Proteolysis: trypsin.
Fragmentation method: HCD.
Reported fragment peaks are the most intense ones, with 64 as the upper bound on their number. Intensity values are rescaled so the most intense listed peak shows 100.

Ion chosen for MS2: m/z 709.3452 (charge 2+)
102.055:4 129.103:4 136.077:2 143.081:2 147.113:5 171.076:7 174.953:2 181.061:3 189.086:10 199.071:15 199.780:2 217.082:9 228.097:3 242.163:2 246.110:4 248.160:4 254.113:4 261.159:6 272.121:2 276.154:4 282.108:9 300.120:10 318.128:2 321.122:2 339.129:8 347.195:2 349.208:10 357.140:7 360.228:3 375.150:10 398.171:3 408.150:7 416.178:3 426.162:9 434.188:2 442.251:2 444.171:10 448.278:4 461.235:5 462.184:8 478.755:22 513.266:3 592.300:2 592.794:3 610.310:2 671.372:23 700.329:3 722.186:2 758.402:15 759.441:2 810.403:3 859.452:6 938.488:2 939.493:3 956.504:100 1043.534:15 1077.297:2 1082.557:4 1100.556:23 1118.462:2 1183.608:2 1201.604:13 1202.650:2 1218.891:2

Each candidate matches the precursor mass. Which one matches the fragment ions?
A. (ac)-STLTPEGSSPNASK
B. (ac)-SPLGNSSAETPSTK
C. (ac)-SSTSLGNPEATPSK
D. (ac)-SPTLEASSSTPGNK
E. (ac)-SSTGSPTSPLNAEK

(E)
Matched b and y ions by option: 1 for A, 2 for B, 5 for C, 2 for D and 16 for E.

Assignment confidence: 99%
Annotation: 147.11 [y1 +K] | 276.15 [y2 +E] | 347.20 [y3 +A] | 461.24 [y4 +N] | 671.37 [y6 +PL] | 758.40 [y7 +S] | 859.45 [y8 +T] | 956.50 [y9 +P] | 478.76 [y9^2+] | 1043.53 [y10 +S] | 1100.56 [y11 +G] | 1201.60 [y12 +T] | 217.08 [b2 +(ac)-SS] | 318.13 [b3 +T] | 375.15 [b4 +G] | 462.18 [b5 +S] | 129.10 [y1-H2O] | 938.49 [y9-H2O] | 513.27 [y10-H2O^2+] | 1082.56 [y11-H2O] | 592.30 [y12-H2O^2+] | 592.79 [y12-NH3^2+] | 199.07 [b2-H2O] | 300.12 [b3-H2O] | 357.14 [b4-H2O] | 444.17 [b5-H2O] | 102.06 [a1] | 189.09 [a2] | 434.19 [a5] | 228.10 [internal STG-H2O] | 246.11 [internal STG]